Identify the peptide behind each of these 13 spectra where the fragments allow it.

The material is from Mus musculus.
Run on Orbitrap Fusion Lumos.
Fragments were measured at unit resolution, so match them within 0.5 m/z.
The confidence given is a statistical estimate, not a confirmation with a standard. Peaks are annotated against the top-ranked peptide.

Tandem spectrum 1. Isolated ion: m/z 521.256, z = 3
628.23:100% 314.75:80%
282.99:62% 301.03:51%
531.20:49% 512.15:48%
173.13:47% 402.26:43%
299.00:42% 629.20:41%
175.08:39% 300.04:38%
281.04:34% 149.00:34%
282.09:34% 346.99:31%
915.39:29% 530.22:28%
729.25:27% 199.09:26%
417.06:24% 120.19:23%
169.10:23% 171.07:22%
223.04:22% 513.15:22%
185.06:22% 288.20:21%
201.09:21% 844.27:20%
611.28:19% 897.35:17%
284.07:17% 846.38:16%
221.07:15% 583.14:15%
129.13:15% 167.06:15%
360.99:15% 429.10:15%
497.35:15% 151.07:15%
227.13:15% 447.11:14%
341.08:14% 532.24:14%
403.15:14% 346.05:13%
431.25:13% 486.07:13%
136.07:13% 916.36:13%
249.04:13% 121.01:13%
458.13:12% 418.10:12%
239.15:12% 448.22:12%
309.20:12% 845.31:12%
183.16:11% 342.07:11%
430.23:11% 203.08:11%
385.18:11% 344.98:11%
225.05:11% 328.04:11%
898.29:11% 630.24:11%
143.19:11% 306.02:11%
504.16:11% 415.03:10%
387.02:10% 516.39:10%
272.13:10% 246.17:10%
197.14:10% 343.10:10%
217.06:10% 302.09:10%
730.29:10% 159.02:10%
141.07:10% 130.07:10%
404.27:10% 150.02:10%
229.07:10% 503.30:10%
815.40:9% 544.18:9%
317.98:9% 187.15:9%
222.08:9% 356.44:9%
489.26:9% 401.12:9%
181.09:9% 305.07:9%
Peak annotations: 175.08 (y1 +R) | 288.20 (y2 +L) | 402.26 (y3 +N) | 531.20 (y4 +E) | 628.23 (y5 +P) | 314.75 (y5²⁺) | 729.25 (y6 +T) | 844.27 (y7 +D) | 915.39 (y8 +A) | 458.13 (y8²⁺) | 199.09 (b2 +[Ammonia-loss]-QS) | 346.05 (b3 +F) | 447.11 (b4 +T) | 516.39 (b10²⁺) | 385.18 (y3-NH3) | 611.28 (y5-NH3) | 328.04 (b3-H2O) | 429.10 (b4-H2O) | 171.07 (a2) | 403.15 (y3+i) | 532.24 (y4+i) | 629.20 (y5+i) | 730.29 (y6+i) | 845.31 (y7+i) | 916.36 (y8+i)
Best candidate: [Ammonia-loss]-QSFTTVADTPENLR (99%)
Order taken from the database: Q1-S2, T5-V6

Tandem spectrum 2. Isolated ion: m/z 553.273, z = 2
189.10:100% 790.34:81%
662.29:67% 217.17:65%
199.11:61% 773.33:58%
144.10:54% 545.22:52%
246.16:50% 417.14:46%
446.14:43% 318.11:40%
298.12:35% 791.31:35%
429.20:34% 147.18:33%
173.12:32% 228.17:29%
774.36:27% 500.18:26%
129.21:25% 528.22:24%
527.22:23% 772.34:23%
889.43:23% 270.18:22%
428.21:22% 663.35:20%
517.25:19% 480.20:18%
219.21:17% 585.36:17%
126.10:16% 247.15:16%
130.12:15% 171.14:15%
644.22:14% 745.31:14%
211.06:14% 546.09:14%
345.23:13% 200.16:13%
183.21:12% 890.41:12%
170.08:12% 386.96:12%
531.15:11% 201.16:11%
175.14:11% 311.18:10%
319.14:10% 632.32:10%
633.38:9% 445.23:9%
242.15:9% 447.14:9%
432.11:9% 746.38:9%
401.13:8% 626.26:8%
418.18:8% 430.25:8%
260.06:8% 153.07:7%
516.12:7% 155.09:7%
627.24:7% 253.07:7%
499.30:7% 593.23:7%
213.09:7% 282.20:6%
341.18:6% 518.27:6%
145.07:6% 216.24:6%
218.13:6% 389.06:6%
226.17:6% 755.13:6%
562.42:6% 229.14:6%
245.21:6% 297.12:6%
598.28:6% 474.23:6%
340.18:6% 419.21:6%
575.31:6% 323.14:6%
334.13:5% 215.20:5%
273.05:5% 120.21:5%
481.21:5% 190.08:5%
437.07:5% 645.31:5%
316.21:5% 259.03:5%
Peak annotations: 246.16 (y2 +GK[Acetyl]) | 432.11 (y4 +VS) | 345.23 (y6²⁺ +KE) | 889.43 (y8 +PC) | 445.23 (y8²⁺) | 217.17 (b2 +CL) | 417.14 (b4 +PC) | 545.22 (b5 +K) | 773.33 (b7 +EV) | 171.14 (y1-H2O) | 228.17 (y2-H2O) | 316.21 (y3-NH3) | 199.11 (b2-H2O) | 527.22 (b5-H2O) | 528.22 (b5-NH3) | 389.06 (a4) | 517.25 (a5) | 745.31 (a7) | 189.10 (y1 or a2) | 418.18 (b4+i) | 546.09 (b5+i) | 890.41 (y8+i)
Best candidate: CLPCKEVSGK[Acetyl] (99%)
Order taken from the database: C1-L2, P3-C4, G9-K10

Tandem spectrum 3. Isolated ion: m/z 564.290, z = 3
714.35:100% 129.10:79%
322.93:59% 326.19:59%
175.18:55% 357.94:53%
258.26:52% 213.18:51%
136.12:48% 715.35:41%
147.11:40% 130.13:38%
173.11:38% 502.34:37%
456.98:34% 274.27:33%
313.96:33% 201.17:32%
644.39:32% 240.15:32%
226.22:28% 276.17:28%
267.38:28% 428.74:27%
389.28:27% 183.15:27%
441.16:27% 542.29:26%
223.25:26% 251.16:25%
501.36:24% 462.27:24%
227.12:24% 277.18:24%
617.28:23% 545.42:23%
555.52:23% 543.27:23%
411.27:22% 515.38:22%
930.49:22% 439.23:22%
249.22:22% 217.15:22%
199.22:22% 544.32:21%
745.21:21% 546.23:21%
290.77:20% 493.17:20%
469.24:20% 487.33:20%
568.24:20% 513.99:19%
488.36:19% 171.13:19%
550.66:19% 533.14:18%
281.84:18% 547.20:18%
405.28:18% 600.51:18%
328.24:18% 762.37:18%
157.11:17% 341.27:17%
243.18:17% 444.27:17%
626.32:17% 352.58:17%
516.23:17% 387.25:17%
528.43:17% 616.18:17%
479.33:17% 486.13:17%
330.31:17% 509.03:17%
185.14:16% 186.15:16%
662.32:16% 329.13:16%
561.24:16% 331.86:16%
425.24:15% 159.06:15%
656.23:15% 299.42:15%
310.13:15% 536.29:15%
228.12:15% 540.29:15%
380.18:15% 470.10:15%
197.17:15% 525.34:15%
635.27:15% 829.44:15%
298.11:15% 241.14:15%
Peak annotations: 147.11 (y1 +K) | 276.17 (y2 +E) | 389.28 (y3 +I) | 502.34 (y4 +L) | 617.28 (y5 +D) | 714.35 (y6 +P) | 357.94 (y6²⁺) | 829.44 (y7 +D) | 930.49 (y8 +T) | 515.38 (y9²⁺ +V) | 258.26 (b2 +EK) | 462.27 (b4 +GM[Oxidation]) | 561.24 (b5 +V) | 662.32 (b6 +T) | 331.86 (b6²⁺) | 129.10 (y1-H2O) | 240.15 (b2-H2O) | 298.11 (b3-NH3) | 715.35 (y6+i)
Best candidate: EKGM[Oxidation]VTVTDPDLIEK (99%)
Order taken from the database: E1-K2, G3-M4

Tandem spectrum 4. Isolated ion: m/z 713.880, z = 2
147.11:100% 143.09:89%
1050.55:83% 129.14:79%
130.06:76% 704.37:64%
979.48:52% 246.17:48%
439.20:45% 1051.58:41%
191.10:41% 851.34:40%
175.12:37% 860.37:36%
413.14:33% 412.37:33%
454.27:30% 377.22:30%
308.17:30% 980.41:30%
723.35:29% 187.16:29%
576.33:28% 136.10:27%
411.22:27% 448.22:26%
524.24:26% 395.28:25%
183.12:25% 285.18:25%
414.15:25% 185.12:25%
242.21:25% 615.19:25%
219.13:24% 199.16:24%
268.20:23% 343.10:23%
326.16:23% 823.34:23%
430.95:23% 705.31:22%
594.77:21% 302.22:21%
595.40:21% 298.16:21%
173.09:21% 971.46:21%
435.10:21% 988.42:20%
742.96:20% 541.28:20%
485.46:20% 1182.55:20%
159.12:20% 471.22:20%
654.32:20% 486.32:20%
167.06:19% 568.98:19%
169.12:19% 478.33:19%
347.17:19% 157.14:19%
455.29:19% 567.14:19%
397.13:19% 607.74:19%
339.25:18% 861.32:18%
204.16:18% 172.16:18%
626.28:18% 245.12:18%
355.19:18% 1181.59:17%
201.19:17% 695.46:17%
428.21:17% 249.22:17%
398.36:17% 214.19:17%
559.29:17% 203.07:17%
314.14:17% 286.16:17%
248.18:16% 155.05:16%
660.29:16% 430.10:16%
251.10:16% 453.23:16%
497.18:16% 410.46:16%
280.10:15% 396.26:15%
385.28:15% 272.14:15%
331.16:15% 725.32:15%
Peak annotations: 147.11 (y1 +K) | 246.17 (y2 +V) | 377.22 (y3 +M) | 448.22 (y4 +A) | 576.33 (y5 +Q) | 723.35 (y6 +F) | 860.37 (y7 +H) | 430.95 (y7²⁺) | 988.42 (y8 +Q) | 326.16 (b3 +[Ammonia-loss]-QTL) | 439.20 (b4 +I) | 704.37 (b6 +QH) | 851.34 (b7 +F) | 979.48 (b8 +Q) | 1050.55 (b9 +A) | 1181.59 (b10 +M) | 129.14 (y1-H2O) | 559.29 (y5-NH3) | 971.46 (y8-NH3) | 308.17 (b3-H2O) | 185.12 (a2) | 298.16 (a3) | 411.22 (a4) | 705.31 (b6+i) | 861.32 (y7+i) | 980.41 (b8+i) | 1051.58 (b9+i)
Best candidate: [Ammonia-loss]-QTLIQHFQAMVK (99%)
Order taken from the database: Q1-L3

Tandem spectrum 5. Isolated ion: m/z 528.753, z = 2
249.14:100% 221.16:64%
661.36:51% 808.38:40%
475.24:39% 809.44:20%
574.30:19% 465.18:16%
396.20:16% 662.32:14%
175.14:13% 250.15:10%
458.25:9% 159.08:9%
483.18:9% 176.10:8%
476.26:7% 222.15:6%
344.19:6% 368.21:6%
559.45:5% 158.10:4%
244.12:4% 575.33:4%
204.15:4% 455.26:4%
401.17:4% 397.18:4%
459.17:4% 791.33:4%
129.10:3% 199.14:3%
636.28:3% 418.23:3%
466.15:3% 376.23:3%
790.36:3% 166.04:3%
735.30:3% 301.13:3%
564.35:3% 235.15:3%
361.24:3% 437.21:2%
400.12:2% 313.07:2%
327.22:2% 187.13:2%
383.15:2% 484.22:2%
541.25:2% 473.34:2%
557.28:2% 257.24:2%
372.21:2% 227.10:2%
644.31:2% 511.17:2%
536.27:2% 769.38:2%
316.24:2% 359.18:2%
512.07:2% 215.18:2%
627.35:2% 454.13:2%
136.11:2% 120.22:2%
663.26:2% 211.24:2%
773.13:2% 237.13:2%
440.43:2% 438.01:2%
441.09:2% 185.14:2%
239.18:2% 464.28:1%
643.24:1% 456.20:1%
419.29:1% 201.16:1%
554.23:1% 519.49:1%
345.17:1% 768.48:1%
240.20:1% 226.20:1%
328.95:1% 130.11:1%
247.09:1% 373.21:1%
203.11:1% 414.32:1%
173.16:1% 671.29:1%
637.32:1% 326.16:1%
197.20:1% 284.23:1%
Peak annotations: 175.14 (y1 +R) | 361.24 (y2 +W) | 418.23 (y3 +G) | 475.24 (y4 +G) | 574.30 (y5 +V) | 661.36 (y6 +S) | 808.38 (y7 +F) | 249.14 (b2 +[Ammonia-loss]-QH) | 396.20 (b3 +F) | 483.18 (b4 +S) | 158.10 (y1-NH3) | 344.19 (y2-NH3) | 401.17 (y3-NH3) | 458.25 (y4-NH3) | 557.28 (y5-NH3) | 644.31 (y6-NH3) | 790.36 (y7-H2O) | 465.18 (b4-H2O) | 564.35 (b5-H2O) | 221.16 (a2) | 368.21 (a3) | 455.26 (a4) | 159.08 (Imm-W) | 397.18 (b3+i) | 459.17 (y4-NH3+i) | 476.26 (y4+i) | 484.22 (b4+i) | 575.33 (y5+i) | 662.32 (y6+i) | 809.44 (y7+i)
Best candidate: [Ammonia-loss]-QHFSVGGWR (99%)
Order taken from the database: Q1-H2

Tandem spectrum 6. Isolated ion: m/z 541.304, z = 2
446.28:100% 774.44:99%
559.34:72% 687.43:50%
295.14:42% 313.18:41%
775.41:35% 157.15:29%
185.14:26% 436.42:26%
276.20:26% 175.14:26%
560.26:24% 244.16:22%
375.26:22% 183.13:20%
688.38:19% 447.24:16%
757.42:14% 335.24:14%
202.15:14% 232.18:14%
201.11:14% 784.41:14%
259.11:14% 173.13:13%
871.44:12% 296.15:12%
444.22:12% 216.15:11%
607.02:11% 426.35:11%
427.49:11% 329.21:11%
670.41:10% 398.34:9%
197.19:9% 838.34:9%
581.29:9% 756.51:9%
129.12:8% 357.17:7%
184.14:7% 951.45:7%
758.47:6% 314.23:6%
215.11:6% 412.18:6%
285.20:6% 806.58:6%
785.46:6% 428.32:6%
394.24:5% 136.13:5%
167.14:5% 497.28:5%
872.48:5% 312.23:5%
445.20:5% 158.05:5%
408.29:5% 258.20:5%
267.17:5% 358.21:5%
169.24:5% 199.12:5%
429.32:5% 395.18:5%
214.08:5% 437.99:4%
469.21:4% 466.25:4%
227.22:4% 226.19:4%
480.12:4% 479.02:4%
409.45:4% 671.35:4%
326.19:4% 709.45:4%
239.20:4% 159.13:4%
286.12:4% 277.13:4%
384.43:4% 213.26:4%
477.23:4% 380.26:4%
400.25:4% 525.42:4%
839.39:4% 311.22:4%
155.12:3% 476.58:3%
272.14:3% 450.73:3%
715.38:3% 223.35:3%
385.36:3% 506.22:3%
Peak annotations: 175.14 (y1 +R) | 276.20 (y2 +T) | 375.26 (y3 +V) | 446.28 (y4 +A) | 559.34 (y5 +I) | 687.43 (y6 +Q) | 774.44 (y7 +S) | 871.44 (y8 +P) | 436.42 (y8²⁺) | 806.58 (b8) | 157.15 (y1-H2O) | 258.20 (y2-H2O) | 259.11 (y2-NH3) | 670.41 (y6-NH3) | 757.42 (y7-NH3) | 506.22 (b5-NH3) | 183.13 (a2) | 447.24 (y4+i) | 560.26 (y5+i) | 671.35 (y6-NH3+i) | 688.38 (y6+i) | 758.47 (y7-NH3+i) | 775.41 (y7+i) | 872.48 (y8+i)
Best candidate: [Ammonia-loss]-QVPSQIAVTR (99%)
Order taken from the database: Q1-V2

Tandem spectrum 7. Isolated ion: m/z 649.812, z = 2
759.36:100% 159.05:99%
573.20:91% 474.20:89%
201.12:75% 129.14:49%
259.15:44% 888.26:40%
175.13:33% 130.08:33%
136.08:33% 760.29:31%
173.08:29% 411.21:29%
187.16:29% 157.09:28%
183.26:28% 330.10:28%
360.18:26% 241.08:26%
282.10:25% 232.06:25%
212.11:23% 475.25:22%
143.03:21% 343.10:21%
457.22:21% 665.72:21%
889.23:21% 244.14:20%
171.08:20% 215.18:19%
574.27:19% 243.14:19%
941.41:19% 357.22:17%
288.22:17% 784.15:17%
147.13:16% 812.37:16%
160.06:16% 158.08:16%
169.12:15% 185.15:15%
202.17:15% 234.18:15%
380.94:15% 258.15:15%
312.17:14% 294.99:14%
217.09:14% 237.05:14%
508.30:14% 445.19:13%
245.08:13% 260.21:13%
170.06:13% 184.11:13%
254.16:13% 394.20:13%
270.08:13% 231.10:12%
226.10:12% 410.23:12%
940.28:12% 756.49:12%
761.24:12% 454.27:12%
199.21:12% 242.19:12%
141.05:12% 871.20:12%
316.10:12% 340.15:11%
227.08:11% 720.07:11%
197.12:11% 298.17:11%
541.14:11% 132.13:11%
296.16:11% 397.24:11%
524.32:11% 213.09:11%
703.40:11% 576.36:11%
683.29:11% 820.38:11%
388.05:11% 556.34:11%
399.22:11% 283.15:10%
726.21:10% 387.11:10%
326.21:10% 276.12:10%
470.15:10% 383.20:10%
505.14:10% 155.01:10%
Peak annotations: 175.13 (y1 +R) | 232.06 (y2 +G) | 360.18 (y3 +Q) | 474.20 (y4 +N) | 573.20 (y5 +V) | 759.36 (y6 +W) | 888.26 (y7 +E) | 282.10 (b3 +[Ammonia-loss]-QVA) | 411.21 (b4 +E) | 726.21 (b6 +EW) | 157.09 (y1-H2O) | 343.10 (y3-NH3) | 457.22 (y4-NH3) | 394.20 (b4-NH3) | 254.16 (a3) | 383.20 (a4) | 159.05 (Imm-W) | 475.25 (y4+i) | 574.27 (y5+i) | 760.29 (y6+i) | 889.23 (y7+i)
Best candidate: [Ammonia-loss]-QVAEEWVNQGR (99%)
Order taken from the database: Q1-A3

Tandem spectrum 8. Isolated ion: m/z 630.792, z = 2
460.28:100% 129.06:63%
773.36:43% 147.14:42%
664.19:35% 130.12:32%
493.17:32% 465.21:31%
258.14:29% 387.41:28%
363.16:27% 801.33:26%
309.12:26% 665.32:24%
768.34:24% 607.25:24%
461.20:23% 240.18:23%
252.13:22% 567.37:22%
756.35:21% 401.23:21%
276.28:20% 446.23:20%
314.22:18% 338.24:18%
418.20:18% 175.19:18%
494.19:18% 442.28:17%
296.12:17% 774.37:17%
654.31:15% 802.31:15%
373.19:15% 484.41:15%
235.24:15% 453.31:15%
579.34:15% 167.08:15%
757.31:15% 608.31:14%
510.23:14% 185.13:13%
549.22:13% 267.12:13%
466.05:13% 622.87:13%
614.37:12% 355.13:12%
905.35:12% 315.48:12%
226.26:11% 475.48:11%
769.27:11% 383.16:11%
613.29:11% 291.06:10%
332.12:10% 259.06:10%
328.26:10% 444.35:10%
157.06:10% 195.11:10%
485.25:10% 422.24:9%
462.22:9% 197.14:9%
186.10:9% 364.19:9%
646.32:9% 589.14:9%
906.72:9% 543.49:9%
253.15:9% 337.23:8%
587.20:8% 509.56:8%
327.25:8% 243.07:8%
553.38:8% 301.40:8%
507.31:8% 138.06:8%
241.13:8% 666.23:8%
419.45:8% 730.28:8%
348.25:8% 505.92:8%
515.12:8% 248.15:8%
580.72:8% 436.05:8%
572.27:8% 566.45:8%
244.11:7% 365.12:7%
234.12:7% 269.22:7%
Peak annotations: 147.14 (y1 +K) | 276.28 (y2 +E) | 363.16 (y3 +S) | 460.28 (y4 +P) | 654.31 (y6 +GH) | 768.34 (y7 +N) | 905.35 (y8 +H) | 453.31 (y8²⁺) | 493.17 (b4) | 607.25 (b5 +N) | 664.19 (b6 +G) | 801.33 (b7 +H) | 129.06 (y1-H2O) | 258.14 (y2-H2O) | 566.45 (y10-H2O²⁺) | 197.14 (a2) | 465.21 (a4) | 364.19 (y3+i) | 461.20 (y4+i) | 769.27 (y7+i) | 802.31 (b7+i)
Best candidate: [Ammonia-loss]-QLMHNGHPSEK (98%)
Order taken from the database: Q1-M3

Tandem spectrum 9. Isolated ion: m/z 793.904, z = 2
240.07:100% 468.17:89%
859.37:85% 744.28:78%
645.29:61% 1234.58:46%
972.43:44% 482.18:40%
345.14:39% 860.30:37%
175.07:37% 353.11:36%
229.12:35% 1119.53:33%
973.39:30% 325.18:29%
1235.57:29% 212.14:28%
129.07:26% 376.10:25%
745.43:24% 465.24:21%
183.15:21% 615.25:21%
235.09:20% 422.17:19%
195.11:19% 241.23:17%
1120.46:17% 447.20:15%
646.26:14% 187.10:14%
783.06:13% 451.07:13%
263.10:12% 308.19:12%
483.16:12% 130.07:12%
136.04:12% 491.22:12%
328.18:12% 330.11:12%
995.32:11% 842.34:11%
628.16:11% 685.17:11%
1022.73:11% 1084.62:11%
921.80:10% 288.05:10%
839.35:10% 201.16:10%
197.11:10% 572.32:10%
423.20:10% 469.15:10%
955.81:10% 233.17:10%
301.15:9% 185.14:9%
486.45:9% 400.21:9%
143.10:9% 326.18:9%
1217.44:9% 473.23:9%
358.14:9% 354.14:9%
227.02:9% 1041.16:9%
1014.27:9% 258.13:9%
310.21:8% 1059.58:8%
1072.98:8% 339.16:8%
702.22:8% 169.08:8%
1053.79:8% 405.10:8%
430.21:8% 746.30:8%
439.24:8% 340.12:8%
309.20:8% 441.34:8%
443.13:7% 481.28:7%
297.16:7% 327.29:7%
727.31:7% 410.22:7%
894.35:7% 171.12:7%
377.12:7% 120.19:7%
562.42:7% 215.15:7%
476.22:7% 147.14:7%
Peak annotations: 175.07 (y1 +R) | 288.05 (y2 +L) | 345.14 (y3 +G) | 482.18 (y4 +H) | 645.29 (y5 +Y) | 744.28 (y6 +V) | 859.37 (y7 +D) | 430.21 (y7²⁺) | 972.43 (y8 +L) | 1119.53 (y9 +F) | 1234.58 (y10 +D) | 240.07 (b2 +[Ammonia-loss]-QQ) | 353.11 (b3 +I) | 468.17 (b4 +D) | 615.25 (b5 +F) | 328.18 (y3-NH3) | 465.24 (y4-NH3) | 727.31 (y6-NH3) | 842.34 (y7-NH3) | 451.07 (b4-NH3) | 325.18 (a3) | 120.19 (Imm-F) | 136.04 (Imm-Y) | 354.14 (b3+i) | 469.15 (b4+i) | 483.16 (y4+i) | 646.26 (y5+i) | 745.43 (y6+i) | 860.30 (y7+i) | 973.39 (y8+i) | 1120.46 (y9+i) | 1235.57 (y10+i)
Best candidate: [Ammonia-loss]-QQIDFLDVYHGLR (99%)
Order taken from the database: Q1-Q2

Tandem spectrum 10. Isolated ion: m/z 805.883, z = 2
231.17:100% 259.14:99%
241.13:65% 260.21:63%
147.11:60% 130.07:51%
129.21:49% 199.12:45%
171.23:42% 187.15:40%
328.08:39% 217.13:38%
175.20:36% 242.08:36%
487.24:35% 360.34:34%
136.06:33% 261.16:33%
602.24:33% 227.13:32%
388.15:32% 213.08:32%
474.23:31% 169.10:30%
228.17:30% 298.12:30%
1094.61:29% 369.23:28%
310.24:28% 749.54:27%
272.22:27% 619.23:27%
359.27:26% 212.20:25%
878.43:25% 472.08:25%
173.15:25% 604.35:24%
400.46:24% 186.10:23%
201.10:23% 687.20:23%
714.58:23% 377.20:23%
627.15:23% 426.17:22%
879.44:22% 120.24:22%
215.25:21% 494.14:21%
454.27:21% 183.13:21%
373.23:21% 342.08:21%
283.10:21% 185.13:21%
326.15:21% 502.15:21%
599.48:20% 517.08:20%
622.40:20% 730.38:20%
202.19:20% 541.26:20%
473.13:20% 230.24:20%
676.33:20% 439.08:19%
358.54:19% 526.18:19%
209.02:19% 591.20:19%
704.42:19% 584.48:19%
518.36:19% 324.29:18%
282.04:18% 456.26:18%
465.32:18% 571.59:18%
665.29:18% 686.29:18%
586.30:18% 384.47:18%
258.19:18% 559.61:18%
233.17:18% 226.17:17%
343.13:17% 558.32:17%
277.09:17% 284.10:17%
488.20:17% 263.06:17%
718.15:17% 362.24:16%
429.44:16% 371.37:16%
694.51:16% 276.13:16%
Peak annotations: 147.11 (y1 +K) | 260.21 (y2 +L) | 373.23 (y3 +L) | 474.23 (y4 +T) | 602.24 (y5 +Q) | 749.54 (y6 +F) | 878.43 (y7 +E) | 1094.61 (y9 +SE) | 259.14 (b2 +[Ammonia-loss]-QF) | 388.15 (b3 +E) | 517.08 (b4 +E) | 604.35 (b5 +S) | 241.13 (b2-H2O) | 586.30 (b5-H2O) | 231.17 (a2)
Best candidate: [Ammonia-loss]-QFEESEEFQTLLK (99%)
Order taken from the database: Q1-F2

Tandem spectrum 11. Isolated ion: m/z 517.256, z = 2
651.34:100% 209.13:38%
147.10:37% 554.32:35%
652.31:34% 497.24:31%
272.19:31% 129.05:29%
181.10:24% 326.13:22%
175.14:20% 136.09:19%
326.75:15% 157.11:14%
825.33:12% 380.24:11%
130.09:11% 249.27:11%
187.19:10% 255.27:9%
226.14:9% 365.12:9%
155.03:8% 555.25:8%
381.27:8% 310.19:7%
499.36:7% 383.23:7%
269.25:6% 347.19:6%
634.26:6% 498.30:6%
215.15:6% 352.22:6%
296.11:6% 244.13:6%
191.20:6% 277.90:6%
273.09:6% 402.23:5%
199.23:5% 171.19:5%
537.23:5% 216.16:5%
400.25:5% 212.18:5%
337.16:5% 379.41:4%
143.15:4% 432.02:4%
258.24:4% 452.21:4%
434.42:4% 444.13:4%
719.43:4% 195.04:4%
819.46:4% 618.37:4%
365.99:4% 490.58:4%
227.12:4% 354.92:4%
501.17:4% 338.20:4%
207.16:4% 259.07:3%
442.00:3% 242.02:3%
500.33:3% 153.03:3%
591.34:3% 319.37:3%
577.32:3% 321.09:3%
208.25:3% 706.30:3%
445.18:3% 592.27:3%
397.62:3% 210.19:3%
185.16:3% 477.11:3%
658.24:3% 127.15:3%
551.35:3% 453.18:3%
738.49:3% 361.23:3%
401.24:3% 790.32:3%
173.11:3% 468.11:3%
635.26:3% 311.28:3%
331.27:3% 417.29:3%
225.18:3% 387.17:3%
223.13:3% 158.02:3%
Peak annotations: 175.14 (y1 +R) | 272.19 (y2 +P) | 400.25 (y3 +Q) | 497.24 (y4 +P) | 554.32 (y5 +G) | 651.34 (y6 +P) | 326.13 (y6²⁺) | 738.49 (y7 +S) | 825.33 (y8 +S) | 209.13 (b2 +[Ammonia-loss]-QP) | 296.11 (b3 +S) | 537.23 (b6 +SPG) | 634.26 (b7 +P) | 157.11 (y1-H2O) | 191.20 (b2-H2O) | 365.12 (b4-H2O) | 181.10 (a2) | 498.30 (y4+i) | 555.25 (y5+i) | 635.26 (b7+i) | 652.31 (y6+i)
Best candidate: [Ammonia-loss]-QPSSPGPQPR (99%)
Order taken from the database: Q1-P2

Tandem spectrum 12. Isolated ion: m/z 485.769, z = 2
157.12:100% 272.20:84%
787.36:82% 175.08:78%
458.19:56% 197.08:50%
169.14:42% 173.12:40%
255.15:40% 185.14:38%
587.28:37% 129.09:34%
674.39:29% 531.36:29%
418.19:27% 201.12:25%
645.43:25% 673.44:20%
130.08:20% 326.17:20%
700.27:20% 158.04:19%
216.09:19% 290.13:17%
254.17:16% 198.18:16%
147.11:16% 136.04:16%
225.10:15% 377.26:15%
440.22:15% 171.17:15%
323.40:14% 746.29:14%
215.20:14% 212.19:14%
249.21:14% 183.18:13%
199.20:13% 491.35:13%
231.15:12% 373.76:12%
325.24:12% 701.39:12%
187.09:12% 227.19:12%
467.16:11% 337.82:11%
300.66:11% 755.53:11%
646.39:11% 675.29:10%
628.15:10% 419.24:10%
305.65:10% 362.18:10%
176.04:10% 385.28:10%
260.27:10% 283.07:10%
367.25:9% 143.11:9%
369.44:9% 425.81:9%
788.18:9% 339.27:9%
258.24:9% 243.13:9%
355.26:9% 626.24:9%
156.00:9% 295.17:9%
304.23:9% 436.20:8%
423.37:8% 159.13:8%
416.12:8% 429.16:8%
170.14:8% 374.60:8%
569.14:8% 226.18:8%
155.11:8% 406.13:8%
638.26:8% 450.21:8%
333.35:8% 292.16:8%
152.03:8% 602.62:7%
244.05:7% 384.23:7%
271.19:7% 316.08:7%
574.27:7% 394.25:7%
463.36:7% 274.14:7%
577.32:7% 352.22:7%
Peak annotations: 175.08 (y1 +R) | 290.13 (y2 +D) | 418.19 (y3 +K) | 531.36 (y4 +L) | 645.43 (y5 +N) | 225.10 (b2 +[Ammonia-loss]-QL) | 326.17 (b3 +T) | 440.22 (b4 +N) | 157.12 (y1-H2O) | 197.08 (a2) | 419.24 (y3+i) | 646.39 (y5+i)
Best candidate: [Ammonia-loss]-QLTNLKDR (99%)
Order taken from the database: Q1-L2

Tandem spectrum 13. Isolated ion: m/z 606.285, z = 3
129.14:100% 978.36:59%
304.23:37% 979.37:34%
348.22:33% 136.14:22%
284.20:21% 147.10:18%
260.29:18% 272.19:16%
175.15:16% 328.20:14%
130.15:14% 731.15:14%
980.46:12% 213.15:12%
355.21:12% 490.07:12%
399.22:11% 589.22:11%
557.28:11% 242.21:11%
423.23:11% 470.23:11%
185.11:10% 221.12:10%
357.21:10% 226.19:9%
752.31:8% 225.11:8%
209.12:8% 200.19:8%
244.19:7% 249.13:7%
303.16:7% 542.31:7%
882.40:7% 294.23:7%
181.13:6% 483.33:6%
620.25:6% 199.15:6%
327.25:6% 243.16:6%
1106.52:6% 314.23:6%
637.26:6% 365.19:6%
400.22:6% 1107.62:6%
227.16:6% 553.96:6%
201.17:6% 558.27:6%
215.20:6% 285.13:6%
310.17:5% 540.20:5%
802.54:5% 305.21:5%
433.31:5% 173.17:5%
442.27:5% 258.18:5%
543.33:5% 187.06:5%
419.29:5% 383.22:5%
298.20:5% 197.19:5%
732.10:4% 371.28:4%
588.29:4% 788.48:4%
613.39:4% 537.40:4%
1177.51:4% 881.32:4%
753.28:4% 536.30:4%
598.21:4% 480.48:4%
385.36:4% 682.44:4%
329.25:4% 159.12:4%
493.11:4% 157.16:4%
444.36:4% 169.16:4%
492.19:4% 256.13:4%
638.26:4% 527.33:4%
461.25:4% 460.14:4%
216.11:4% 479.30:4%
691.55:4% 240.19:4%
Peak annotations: 147.10 (y1 +K) | 260.29 (y2 +I) | 221.12 (y3²⁺ +T[Phospho]) | 542.31 (y4 +T) | 258.18 (b2 +EK) | 355.21 (b3 +P) | 483.33 (b4 +Q) | 540.20 (b5 +G) | 129.14 (y1-H2O) | 423.23 (y3-H2O) | 444.36 (y4-H3PO4) | 240.19 (b2-H2O) | 589.22 (b10-H3PO4²⁺) | 327.25 (a3) | 242.21 (y2-H2O or b4²⁺)
Best candidate: EKPQGK[Acetyl]S[Phospho]RQNTT[Phospho]IK (65%); or EKPQGK[Acetyl]S[Phospho]RQNT[Phospho]TIK (30%)
Localization is not certain.